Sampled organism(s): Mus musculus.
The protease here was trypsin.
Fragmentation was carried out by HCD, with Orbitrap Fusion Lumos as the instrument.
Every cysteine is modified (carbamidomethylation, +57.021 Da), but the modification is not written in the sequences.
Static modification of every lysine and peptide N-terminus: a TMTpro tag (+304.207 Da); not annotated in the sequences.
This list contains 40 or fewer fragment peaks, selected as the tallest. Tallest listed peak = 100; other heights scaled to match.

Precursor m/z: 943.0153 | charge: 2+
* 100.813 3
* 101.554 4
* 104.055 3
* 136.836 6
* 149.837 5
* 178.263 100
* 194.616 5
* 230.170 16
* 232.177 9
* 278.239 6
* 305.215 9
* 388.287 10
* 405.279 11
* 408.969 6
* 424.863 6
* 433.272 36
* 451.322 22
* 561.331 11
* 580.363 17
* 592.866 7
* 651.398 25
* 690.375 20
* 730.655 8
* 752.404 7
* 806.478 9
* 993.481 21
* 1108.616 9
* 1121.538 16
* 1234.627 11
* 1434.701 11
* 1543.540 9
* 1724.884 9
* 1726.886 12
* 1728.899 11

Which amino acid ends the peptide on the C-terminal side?
Lysine, symbol K.

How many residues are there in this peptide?
11 residues long.

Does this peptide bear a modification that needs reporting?
The answer is no.

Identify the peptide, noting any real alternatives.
{"QQESSEQLAEK": "near certain"}

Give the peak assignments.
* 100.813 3 n/a
* 101.554 4 n/a
* 104.055 3 n/a
* 136.836 6 n/a
* 149.837 5 n/a
* 178.263 100 n/a
* 194.616 5 n/a
* 230.170 16 n/a
* 232.177 9 n/a
* 278.239 6 n/a
* 305.215 9 tag ion
* 388.287 10 n/a
* 405.279 11 a1+
* 408.969 6 n/a
* 424.863 6 n/a
* 433.272 36 b1+
* 451.322 22 y1+
* 561.331 11 b2+
* 580.363 17 y2+
* 592.866 7 n/a
* 651.398 25 y3+
* 690.375 20 b3+
* 730.655 8 n/a
* 752.404 7 n/a
* 806.478 9 n/a
* 993.481 21 b6+
* 1108.616 9 y7+
* 1121.538 16 b7+
* 1234.627 11 b8+
* 1434.701 11 b10+
* 1543.540 9 n/a
* 1724.884 9 n/a
* 1726.886 12 n/a
* 1728.899 11 n/a